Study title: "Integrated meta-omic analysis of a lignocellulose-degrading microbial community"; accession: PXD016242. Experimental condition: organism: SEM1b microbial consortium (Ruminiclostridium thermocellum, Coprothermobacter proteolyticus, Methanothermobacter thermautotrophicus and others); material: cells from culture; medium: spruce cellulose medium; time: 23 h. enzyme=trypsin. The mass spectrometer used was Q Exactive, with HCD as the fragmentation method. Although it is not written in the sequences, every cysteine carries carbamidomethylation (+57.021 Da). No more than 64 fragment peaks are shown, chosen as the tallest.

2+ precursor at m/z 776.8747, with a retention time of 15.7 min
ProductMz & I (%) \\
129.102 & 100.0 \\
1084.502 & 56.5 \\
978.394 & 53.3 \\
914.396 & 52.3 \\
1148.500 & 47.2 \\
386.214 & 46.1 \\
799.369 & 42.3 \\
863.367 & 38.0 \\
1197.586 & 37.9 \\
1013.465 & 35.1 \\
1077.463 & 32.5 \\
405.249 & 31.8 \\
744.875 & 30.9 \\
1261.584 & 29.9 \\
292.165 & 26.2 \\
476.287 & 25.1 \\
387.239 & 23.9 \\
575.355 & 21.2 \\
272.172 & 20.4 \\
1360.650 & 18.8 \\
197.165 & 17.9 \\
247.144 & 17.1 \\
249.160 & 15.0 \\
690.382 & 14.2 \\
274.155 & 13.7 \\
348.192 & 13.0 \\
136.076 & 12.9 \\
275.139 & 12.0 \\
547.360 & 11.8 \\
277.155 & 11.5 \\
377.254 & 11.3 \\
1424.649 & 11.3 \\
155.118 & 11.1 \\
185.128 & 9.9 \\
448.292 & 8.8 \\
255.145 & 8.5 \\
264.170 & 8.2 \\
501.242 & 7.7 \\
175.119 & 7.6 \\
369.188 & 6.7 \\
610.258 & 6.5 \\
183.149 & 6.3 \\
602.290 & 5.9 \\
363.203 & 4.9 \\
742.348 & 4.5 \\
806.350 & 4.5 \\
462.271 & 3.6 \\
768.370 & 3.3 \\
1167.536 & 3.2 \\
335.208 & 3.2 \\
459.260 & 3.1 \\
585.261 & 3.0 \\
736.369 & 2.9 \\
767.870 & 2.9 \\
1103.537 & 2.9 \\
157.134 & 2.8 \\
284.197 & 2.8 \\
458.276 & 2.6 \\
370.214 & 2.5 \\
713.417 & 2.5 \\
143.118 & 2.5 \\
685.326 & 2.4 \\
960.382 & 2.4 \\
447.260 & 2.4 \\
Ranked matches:
1) KYIAVDGGM[+15.9949]TDNPR - 0.99
Modified residues: oxidation on M9
Theoretical neutral mass: 1551.7351 Da
Protein match: Diaminopimelate decarboxylase (lysA, A3DD89)
Neutral mass: 1551.735 Da
Order not fixed by the main ion series: G8-M9
Interpreted peaks:
* 136.076 = Y immonium
* 157.134 = internal IA-CO
* 175.119 = y1
* 185.128 = internal IA
* 249.160 = internal YI-CO
* 255.145 = y2-NH3
* 264.170 = a2
* 272.172 = y2
* 274.155 = b2-H2O
* 275.139 = b2-NH3
* 277.155 = internal YI
* 284.197 = internal IAV
* 292.165 = b2
* 348.192 = internal YIA
* 369.188 = y3-NH3
* 377.254 = a3
* 386.214 = y3
* 387.239 = b3-H2O
* 405.249 = b3
* 447.260 = internal YIAV
* 448.292 = a4
* 458.276 = b4-H2O
* 459.260 = b4-NH3
* 476.287 = b4
* 501.242 = y4
* 547.360 = a5
* 575.355 = b5
* 585.261 = y5-NH3
* 602.290 = y5
* 685.326 = y6-CH4SO
* 690.382 = b6
* 742.348 = y7-CH4SO
* 744.875 = precursor-CH4SO^2+
* 767.870 = precursor-H2O^2+
* 768.370 = precursor-H2O^2+ isotope
* 799.369 = y8-CH4SO
* 806.350 = y7
* 863.367 = y8
* 914.396 = y9-CH4SO
* 960.382 = y9-H2O
* 978.394 = y9
* 1013.465 = y10-CH4SO
* 1077.463 = y10
* 1084.502 = y11-CH4SO
* 1103.537 = b11-CH4SO
* 1148.500 = y11
* 1167.536 = b11
* 1197.586 = y12-CH4SO
* 1261.584 = y12
* 1360.650 = y13-CH4SO
* 1424.649 = y13